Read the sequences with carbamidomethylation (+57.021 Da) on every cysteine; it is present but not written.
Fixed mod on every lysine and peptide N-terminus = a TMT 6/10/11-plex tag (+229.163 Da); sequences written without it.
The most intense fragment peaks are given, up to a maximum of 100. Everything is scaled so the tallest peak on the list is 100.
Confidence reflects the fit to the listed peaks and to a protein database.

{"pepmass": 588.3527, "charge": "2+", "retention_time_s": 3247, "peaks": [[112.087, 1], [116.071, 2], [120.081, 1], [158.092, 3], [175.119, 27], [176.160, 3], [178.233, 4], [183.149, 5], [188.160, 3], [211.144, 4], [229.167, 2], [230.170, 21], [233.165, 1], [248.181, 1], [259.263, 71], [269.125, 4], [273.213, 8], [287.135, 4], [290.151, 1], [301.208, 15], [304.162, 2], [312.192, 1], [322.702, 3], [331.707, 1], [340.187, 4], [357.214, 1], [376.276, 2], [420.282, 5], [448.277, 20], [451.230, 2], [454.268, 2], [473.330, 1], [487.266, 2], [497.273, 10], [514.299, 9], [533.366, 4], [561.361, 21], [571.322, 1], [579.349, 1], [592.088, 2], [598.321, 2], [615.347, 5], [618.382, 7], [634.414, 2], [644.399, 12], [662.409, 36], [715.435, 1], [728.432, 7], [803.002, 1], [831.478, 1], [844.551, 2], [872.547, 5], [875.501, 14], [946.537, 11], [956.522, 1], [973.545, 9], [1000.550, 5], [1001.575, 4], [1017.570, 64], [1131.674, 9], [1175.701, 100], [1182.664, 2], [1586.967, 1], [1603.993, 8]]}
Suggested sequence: AFITPIER, very high
Modified residues: only the fixed ones; Molecular formula: C52[13C]4H91N12[15N]O14; Monoisotopic mass: 1174.6913 Da; Precursor error: -0.4 ppm; Matched intensity: 58%; Bond coverage: 6 of 7; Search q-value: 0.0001
Annotation:
| m/z | ion |
|---|---|
| 1175.701 | precursor |
| 662.409 | b4 |
| 175.119 | y1 |
| 230.170 | whole tag |
| 561.361 | b3 |
| 448.277 | b2 |
| 301.208 | b1 |
| 875.501 | y7 |
| 644.399 | b4-18 |
| 497.273 | y4-17 |
| 514.299 | y4 |
| 273.213 | a1 |
| 728.432 | y6 |
| 872.547 | b6 |
| 615.347 | y5 |
| 420.282 | a2 |
| 287.135 | y2-17 |
| 533.366 | a3 |
| 340.187 | internal-PIE |
| 158.092 | y1-17 |
| 598.321 | y5-17 |
| 634.414 | a4 |
| 304.162 | y2 |
| 844.551 | a6 |
| 579.349 | precursor-18^2 |
| 112.087 | imm R-17 |
| 120.081 | imm F |
| 312.192 | internal-ITP |

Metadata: Sampled organism(s): Bacillus subtilis PY79. Conditions of this sample: strain: PY79; material: mature spores; extract: high pH reversed-phase peptide fraction; fraction: 5. Digestion: trypsin. The spectra were recorded on Orbitrap Fusion.